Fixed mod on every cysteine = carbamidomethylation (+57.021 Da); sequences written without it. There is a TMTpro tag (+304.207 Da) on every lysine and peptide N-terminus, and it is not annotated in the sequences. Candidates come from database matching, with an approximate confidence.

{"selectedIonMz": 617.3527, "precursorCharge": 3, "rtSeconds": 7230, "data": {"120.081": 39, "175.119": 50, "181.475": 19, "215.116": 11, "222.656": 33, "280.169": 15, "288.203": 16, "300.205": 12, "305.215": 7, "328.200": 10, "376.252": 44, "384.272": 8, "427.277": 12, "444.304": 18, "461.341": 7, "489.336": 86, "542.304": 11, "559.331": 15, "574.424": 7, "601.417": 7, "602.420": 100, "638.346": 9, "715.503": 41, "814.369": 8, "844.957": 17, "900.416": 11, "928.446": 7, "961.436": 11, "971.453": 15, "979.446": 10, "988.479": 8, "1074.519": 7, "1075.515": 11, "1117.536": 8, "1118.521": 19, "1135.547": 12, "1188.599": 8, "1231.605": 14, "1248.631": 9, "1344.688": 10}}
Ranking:
1. AIIIFANEDDIRR: 99%
Modifications: only the fixed ones; Monoisotopic mass: 1849.0382 Da; Precursor mass error: -1.1 ppm; Matched intensity: 78%; Protein: Metabotropic glutamate receptor 4 (Grm4, Q68EF4); Residues: 280-292; Protein's organism: Mus musculus
Interpreted peaks:
y1: 175.12
y3: 444.30
y3(2+): 222.66
y4: 559.33
y4(2+): 280.17
y8: 988.48
y9: 1135.55
y10: 1248.63
b1: 376.25
b2: 489.34
b3: 602.42
b4: 715.50
y3-NH3: 427.28
y4-NH3: 542.30
y7-NH3: 900.42
y8-NH3: 971.45
y9-H2O: 1117.54
y9-NH3: 1118.52
y10-NH3: 1231.61
y11-NH3: 1344.69
a2: 461.34
a3: 574.42
immonium F: 120.08
intact tag: 305.22

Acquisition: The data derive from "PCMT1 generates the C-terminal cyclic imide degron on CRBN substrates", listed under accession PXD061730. Species listed for the study: Homo sapiens and Mus musculus. Conditions of this sample: run type: fraction series; material: hippocampus; tmt channels: wild type and Crbn knockout mice (4 each); fraction: 14. The peptides result from digestion with trypsin. For these measurements the instrument was Orbitrap Eclipse and fragmentation was done by HCD.